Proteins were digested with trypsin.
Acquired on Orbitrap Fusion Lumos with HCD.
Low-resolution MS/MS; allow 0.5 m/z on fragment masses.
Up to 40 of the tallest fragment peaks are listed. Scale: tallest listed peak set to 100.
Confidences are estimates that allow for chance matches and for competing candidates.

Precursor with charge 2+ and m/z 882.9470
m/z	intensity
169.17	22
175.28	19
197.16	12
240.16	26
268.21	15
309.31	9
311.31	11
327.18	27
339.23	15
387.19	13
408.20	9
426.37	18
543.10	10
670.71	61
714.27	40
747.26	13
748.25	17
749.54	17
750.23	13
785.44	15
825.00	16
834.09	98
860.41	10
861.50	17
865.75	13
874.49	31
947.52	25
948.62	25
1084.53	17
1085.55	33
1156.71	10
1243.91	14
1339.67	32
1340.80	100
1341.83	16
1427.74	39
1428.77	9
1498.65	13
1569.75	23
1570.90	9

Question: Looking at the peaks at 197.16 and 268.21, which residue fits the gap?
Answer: A gap of 71.05 fits alanine (A), residue mass 71.04.

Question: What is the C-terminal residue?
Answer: Arginine, written R.

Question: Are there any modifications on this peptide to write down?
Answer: None to report.

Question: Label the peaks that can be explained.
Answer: y13²⁺ 670.71; y14²⁺ 714.27; y13 1339.67; a3 240.16; y9 947.52; a2 169.17; y1 175.28; b5 426.37; y10 1084.53; y15²⁺ 749.54; b3 268.21; b4 339.23; y3 387.19; y7 747.26; b2 197.16; a4 311.31; y8 860.41; y10²⁺ 543.10; b5-H2O 408.20

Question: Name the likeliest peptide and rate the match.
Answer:
* VPAASPSAHSISTATPDR (0.99)

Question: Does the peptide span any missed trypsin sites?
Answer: None were missed.

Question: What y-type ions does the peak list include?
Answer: y1, y3, y7, y8, y9, y10, y13, y14 and y15.

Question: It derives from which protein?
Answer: Serine/threonine-protein kinase MARK1 (MARK1, Q9P0L2, Homo sapiens), residues 584 to 601.

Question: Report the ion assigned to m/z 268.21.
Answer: m/z 268.21 is labelled b3, which refers to the first 3 residues (VPA), charge 1+.